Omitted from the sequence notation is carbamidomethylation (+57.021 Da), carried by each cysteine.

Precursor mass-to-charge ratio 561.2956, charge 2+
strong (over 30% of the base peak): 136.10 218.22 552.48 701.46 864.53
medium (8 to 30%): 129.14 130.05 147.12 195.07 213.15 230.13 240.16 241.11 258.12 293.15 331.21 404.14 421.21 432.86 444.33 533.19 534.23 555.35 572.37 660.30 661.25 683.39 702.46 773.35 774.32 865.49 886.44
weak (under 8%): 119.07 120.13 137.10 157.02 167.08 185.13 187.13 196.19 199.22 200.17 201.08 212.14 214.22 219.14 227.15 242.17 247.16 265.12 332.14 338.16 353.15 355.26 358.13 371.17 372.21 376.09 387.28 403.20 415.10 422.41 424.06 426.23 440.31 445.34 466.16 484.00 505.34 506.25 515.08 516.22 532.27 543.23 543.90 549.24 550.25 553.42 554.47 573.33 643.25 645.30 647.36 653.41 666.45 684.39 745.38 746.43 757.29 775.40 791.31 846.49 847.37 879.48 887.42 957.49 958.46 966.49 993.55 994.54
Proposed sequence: SM(ox)LIKEGAEK [fairly high]
PTMs: oxidation on M2 | Explained intensity: 30% | Backbone bonds with an ion: 6 of 9 | Neutral mass: 1120.577 Da | Residues the ladder does not order: S1-M2, G7-A8
Marked peaks: 552.48: precursor-H2O++ | 147.12: y1+ | 572.37: b5-NH3+ | 129.14: y1-H2O+ | 331.21: y6++ | 444.33: y8++ | 258.12: y2-H2O+ or y5-H2O++ | 533.19: y5+ | 404.14: y4+ | 957.49: b9-H2O+ | 573.33: b5-NH3+ iso1 | 643.25: y6-H2O+ | 846.49: b8+

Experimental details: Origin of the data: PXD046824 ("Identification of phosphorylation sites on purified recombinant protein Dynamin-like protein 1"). Species of origin: Homo sapiens. Data were collected on Orbitrap Fusion. Fragment tolerance: 0.5 m/z.